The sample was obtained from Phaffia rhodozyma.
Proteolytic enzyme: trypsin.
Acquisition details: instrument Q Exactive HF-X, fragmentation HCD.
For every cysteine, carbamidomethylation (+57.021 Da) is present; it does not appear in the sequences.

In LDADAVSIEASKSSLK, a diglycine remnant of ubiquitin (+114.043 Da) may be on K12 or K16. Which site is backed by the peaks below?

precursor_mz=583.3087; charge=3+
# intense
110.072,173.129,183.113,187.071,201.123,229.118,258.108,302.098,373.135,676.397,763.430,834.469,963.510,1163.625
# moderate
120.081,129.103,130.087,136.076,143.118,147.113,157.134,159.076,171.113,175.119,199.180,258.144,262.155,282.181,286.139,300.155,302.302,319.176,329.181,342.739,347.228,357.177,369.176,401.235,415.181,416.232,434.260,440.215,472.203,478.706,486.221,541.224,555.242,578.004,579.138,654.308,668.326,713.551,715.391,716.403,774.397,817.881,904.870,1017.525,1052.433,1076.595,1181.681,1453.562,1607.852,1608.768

With the modification on K12 there is a fit to y1 at 147.113, y3 at 347.228 and y4 at 434.260; with it on K16 there is not. It sits on K12: LDADAVSIEASK[+114.0429]SSLK.

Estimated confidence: firm, 99%
Fragment ions: 129.103 y1-H2O, 130.087 y1-NH3, 143.118 internal AV-CO, 147.113 y1, 159.076 internal AS, 171.113 internal AV, 187.071 internal DA, 201.123 a2, 229.118 b2, 258.108 internal ADA, 258.144 internal AVS, 286.139 internal DAV, 300.155 b3, 302.098 internal DAD, 347.228 y3, 357.177 internal ADAV, 373.135 internal DADA, 415.181 b4, 434.260 y4, 486.221 b5, 654.308 b7-H2O, 676.397 y5, 763.430 y6, 834.469 y7, 963.510 y8, 1076.595 y9, 1163.625 y10